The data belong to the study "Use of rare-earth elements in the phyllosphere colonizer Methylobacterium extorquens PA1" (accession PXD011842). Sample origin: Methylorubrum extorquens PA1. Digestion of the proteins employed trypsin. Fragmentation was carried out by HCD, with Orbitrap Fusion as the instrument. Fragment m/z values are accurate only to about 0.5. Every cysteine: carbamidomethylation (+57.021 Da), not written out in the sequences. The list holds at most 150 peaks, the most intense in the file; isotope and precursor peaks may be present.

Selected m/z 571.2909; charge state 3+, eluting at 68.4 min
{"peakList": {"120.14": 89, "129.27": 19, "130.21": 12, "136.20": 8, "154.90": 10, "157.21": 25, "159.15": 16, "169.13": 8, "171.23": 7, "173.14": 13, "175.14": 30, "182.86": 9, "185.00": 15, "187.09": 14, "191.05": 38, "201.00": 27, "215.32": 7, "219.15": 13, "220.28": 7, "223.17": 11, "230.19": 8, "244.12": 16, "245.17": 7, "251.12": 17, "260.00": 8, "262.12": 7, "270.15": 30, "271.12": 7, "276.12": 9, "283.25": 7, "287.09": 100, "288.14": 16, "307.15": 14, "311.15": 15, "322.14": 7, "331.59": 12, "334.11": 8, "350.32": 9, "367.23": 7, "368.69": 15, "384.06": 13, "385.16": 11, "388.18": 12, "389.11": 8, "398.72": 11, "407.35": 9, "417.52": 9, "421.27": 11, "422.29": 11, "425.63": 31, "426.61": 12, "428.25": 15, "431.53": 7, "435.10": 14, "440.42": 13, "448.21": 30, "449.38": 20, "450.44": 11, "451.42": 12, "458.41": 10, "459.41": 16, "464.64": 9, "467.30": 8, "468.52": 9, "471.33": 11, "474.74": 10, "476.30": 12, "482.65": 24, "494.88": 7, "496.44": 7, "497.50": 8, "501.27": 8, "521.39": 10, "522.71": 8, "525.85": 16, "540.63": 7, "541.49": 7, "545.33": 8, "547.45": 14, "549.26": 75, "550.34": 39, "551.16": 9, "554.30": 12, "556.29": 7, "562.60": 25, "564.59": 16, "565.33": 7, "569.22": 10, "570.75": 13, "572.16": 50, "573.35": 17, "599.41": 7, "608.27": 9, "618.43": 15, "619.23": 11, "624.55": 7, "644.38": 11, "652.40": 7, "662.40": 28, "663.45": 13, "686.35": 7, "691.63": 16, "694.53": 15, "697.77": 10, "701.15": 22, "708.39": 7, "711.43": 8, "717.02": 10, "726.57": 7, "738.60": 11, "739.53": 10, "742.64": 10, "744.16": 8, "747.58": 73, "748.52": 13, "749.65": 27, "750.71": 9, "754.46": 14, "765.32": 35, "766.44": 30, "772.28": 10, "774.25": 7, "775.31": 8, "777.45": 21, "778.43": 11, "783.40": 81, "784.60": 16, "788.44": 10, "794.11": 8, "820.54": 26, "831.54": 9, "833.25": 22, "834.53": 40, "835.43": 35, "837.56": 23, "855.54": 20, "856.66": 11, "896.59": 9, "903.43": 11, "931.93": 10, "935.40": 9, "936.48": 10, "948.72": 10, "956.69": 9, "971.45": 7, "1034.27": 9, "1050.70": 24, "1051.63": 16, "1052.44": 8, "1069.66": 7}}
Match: FAFRENLGDITWSR, 99%
Modifications: none
Calculated monoisotopic mass: 1710.8478 Da
Mass error: +1.8 ppm
Bond coverage: 10 of 13
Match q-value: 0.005
Order not shown by the fragments: F3-N6
Labelled peaks:
120.14  Imm-F
159.15  Imm-W
175.14  y1
191.05  a2
219.15  b2
244.12  y2-H2O
262.12  y2
448.21  y3
468.52  b8++
525.85  b9++
549.26  y4
644.38  y5-H2O
662.40  y5
663.45  y5 iso1
747.58  y12++
765.32  b6
777.45  y6
778.43  y6 iso1
783.40  y13++
834.53  y7
935.40  b8